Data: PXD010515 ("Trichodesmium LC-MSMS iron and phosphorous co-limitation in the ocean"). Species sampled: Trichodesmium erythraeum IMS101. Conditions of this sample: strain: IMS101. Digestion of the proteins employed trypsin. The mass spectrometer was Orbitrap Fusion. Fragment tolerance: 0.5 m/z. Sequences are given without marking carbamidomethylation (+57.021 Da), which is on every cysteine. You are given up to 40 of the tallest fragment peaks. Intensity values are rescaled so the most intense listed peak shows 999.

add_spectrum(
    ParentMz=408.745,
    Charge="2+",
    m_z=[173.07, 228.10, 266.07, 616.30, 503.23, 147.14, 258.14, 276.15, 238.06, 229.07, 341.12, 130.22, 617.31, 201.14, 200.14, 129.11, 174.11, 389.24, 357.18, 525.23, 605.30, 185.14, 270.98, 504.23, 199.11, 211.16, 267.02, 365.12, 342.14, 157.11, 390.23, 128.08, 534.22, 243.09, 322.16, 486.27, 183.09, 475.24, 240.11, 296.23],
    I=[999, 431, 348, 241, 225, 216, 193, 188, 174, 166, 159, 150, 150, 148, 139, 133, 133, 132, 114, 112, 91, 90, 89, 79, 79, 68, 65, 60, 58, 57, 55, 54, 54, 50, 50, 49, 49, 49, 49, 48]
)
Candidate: SLINLEK (99%)
Modifications: none | Calculated monoisotopic mass: 815.4753 Da | Explained intensity: 47% | Bonds covered: 5 of 6 | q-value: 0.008 | Organism: Trichodesmium erythraeum | Measured neutral mass: 815.475 Da | Order taken from the database: S1-L2
Annotated peaks:
| m/z | ion |
|---|---|
| 129.11 | y1-H2O |
| 147.14 | y1 |
| 173.07 | a2 |
| 183.09 | b2-H2O |
| 201.14 | b2 |
| 258.14 | y2-H2O |
| 276.15 | y2 |
| 296.23 | b3-H2O |
| 389.24 | y3 |
| 486.27 | y4-NH3 |
| 503.23 | y4 |
| 504.23 | y4 isotope |
| 616.30 | y5 |